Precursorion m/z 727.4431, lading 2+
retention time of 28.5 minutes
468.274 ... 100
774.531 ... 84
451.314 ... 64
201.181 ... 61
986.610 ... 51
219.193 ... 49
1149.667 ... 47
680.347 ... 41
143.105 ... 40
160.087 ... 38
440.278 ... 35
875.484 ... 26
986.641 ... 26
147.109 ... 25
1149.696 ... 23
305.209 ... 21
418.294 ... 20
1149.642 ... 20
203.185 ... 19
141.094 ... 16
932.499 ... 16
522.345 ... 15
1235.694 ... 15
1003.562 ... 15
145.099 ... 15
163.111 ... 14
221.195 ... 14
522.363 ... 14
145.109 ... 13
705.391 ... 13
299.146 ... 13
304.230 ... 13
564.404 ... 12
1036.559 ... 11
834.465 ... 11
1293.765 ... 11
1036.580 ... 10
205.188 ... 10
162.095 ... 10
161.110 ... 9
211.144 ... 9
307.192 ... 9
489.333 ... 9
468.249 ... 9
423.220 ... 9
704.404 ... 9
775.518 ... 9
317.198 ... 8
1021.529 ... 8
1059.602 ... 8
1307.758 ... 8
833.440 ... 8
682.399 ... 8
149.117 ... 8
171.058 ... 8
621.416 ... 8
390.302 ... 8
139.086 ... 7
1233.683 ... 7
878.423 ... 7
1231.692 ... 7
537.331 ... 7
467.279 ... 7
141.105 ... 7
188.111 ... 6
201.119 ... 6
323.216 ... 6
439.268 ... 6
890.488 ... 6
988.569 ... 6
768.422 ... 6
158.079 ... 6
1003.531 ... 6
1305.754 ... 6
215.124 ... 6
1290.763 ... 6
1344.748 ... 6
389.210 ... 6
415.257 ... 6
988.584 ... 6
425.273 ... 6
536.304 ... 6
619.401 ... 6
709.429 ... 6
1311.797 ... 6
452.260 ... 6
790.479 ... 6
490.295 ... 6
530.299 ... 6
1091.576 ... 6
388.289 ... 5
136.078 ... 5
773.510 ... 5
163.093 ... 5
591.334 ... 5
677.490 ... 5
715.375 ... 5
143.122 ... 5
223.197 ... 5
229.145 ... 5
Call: (itraq8)-YPDPLIK(itraq8) 0.85; else something else 0.15
Modified residues: an iTRAQ 8-plex tag on the N-terminus and an iTRAQ 8-plex tag on K7
Molecular formula: C55[13C]14H112N14[15N]2O17
Precursor mass error: -5.9 ppm
Share of listed intensity explained: 32%
Cleavages seen: 5 of 6
Interpreted peaks: 468.274 (b1) | 774.531 (y4) | 451.314 (y1) | 986.610 (y6) | 680.347 (b3) | 440.278 (a1) | 305.209 (tag ion) | 1003.562 (b6) | 564.404 (y2) | 423.220 (internal-PDPL) | 537.331 (a2) | 890.488 (b5) | 536.304 (internal-PDPLI) | 136.078 (imm. Y) | 677.490 (y3)

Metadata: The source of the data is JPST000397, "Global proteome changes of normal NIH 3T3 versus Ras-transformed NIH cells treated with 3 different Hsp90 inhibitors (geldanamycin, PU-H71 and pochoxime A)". Sample species: Mus musculus. Sample details: material: cultured fibroblast cells; time: 24 h treatment; medium: DMEM with 10% fetal bovine serum; mixed in run: normal NIH-3T3 and Ras-transformed NIH-3T3 cells treated with vehicle (DMSO), geldanamycin, PU-H71 or pochoxime A. Cleaved with trypsin. The instrument used was TripleTOF 5600.